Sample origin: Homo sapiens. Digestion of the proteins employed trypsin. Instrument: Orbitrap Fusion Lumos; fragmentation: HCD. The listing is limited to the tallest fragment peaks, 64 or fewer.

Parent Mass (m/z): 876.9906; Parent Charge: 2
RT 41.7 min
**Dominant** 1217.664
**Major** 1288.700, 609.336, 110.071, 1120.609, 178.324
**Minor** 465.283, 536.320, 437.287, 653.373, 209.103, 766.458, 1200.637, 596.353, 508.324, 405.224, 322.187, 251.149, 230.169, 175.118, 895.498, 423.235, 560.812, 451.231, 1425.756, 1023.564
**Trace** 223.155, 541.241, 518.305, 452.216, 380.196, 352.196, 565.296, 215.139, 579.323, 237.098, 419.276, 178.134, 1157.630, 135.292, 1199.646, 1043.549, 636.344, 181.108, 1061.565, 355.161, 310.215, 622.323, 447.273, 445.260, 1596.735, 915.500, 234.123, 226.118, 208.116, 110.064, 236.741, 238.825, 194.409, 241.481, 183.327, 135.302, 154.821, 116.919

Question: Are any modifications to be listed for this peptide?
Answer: Modifications to report: none.

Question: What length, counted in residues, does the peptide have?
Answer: Peptide length = 16 residues.

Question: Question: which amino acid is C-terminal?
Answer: The residue is arginine (R).

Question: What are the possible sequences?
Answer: LTIHAPPQELGPPVQR (0.99)

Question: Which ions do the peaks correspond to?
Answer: 1217.664 -> y11, 1288.700 -> y12, 609.336 -> y11 2+, 110.071 -> immonium H, 1120.609 -> y10, 465.283 -> b4, 536.320 -> b5, 437.287 -> a4, 653.373 -> y6, 209.103 -> internal HA, 766.458 -> y7, 1200.637 -> y11-NH3, 596.353 -> y5, 508.324 -> a5, 322.187 -> internal IHA, 251.149 -> internal IH, 175.118 -> y1, 895.498 -> y8, 423.235 -> internal TIHA, 560.812 -> y10 2+, 1425.756 -> y13, 1023.564 -> y9, 223.155 -> internal IH-CO, 518.305 -> b5-H2O, 452.216 -> internal PPQE, 352.196 -> internal TIH, 565.296 -> internal PPQEL, 215.139 -> b2, 579.323 -> b11 2+, 1157.630 -> b11, 1199.646 -> y11-H2O, 636.344 -> y6-NH3, 181.108 -> internal HA-CO, 355.161 -> internal PQE, 310.215 -> b3-H2O, 622.323 -> internal PPQELG, 447.273 -> b4-H2O, 226.118 -> internal PQ